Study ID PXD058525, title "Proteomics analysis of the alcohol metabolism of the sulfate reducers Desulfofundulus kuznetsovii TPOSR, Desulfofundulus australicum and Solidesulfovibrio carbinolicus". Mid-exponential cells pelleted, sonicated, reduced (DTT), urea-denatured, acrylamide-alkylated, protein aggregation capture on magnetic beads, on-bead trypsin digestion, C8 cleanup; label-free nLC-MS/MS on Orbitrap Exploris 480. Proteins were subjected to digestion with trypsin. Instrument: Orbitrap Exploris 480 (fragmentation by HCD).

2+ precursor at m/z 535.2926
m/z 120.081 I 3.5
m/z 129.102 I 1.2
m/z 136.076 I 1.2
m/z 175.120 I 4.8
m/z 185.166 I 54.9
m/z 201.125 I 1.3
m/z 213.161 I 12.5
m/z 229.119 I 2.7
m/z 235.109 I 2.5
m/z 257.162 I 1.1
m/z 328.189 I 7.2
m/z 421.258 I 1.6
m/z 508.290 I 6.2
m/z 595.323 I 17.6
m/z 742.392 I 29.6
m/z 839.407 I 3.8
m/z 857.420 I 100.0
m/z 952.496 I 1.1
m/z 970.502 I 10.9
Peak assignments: immonium F 120.081, y1 175.120, a2 185.166, internal-ID-28 201.125, b2 213.161, internal-ID 229.119, internal-FS 235.109, y2-17 257.162, b3 328.189, y3 421.258, y4 508.290, y5 595.323, y6 742.392, y7-18 839.407, y7 857.420, y8-18 952.496, y8 970.502
Top hit: VIDFSSFVR
Posterior probability: 0.99
PTMs: none
Matched intensity: 99%
Cleavages seen: 7 of 8
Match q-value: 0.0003
Source protein: (Fe-S)-binding protein (C3Y92_09480, A0A4P6HN49)
Position in protein: 584-592
Measured neutral mass: 1068.571 Da